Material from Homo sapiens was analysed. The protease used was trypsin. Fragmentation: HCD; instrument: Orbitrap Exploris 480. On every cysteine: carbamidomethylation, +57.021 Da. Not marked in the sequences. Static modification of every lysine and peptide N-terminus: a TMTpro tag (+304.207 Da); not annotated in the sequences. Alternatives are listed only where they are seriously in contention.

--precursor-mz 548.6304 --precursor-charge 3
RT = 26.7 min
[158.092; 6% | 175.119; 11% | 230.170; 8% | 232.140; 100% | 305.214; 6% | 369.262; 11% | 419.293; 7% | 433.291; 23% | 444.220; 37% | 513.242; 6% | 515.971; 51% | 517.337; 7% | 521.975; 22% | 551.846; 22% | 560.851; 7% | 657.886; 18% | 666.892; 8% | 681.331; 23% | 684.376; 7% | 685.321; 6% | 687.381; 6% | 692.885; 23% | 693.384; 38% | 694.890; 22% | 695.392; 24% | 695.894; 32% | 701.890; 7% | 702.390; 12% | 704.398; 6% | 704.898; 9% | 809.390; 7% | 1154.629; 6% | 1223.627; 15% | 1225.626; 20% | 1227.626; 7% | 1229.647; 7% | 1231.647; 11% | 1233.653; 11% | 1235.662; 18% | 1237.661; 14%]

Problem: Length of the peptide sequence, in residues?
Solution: 9 amino acid residues.

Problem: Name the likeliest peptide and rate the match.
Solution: KQPAS(ph)PDGR (prob. 99%)

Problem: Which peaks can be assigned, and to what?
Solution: y1 at 175.119, y2 at 232.140, y4 at 444.220, b1++ at 369.262, b2++ at 433.291, b4++ at 517.337, y1-NH3 at 158.092, y5-H3PO4 at 513.242, y7-H3PO4 at 681.331, y8-H3PO4 at 809.390, b5-H3PO4++ at 551.846, b7-H3PO4++ at 657.886, precursor-H3PO4+++ at 515.971, whole tag at 305.214

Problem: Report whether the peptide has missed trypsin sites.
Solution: 1 altogether: after K1.

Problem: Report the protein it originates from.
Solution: Arginine-glutamic acid dipeptide repeats protein (RERE, Q9P2R6), residues 590 to 598.

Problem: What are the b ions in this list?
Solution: b1, b2 and b4.

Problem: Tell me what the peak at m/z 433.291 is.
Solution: It is b2++ at m/z 433.291: the first 2 residues (KQ), charge 2+.